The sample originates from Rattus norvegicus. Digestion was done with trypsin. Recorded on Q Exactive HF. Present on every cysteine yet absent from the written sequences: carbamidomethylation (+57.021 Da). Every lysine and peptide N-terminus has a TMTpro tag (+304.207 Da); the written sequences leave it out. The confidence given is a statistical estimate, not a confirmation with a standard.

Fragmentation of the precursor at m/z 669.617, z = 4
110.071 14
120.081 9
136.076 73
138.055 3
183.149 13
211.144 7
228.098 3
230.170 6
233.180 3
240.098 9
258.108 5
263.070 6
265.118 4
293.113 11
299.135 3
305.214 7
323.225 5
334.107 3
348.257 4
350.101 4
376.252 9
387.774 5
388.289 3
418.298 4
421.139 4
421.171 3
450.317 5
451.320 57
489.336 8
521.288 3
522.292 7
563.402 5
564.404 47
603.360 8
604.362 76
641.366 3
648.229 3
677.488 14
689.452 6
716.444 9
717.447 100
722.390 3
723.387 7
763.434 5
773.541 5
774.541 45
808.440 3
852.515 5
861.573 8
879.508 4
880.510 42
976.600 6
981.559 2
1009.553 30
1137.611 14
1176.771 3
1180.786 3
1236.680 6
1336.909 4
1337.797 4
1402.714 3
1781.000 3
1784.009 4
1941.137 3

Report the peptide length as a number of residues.
It contains 19 residues.

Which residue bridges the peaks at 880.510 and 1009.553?
Gap: 129.043 | Match: glutamate (E) | Residue mass: 129.043

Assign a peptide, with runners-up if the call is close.
1. AIDIYEQVGTSAM(ox)DSPLLK, probability 0.99

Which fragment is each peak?
136.076 immonium Y | 183.149 int PL-28 | 211.144 int PL | 240.098 int EQ-18 | 258.108 int EQ | 263.070 int M(ox)D | 265.118 int YE-28 | 293.113 int YE | 305.214 whole tag | 334.107 int AM(ox)D | 348.257 a1 | 350.101 int M(ox)DS | 376.252 b1 | 387.774 y4^2 | 421.139 int SAM(ox)D | 421.171 int YEQ | 451.320 y1 | 489.336 b2 | 564.404 y2 | 604.362 b3 | 677.488 y3 | 689.452 a4 | 717.447 b4 | 774.541 y4 | 852.515 a5 | 861.573 y5 | 880.510 b5 | 976.600 y6 | 981.559 a6 | 1009.553 b6 | 1137.611 b7 | 1236.680 b8

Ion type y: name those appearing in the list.
y1, y2, y3, y4, y5 and y6.

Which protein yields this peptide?
Alpha-soluble NSF attachment protein (Napa, P54921), residues 181 to 199.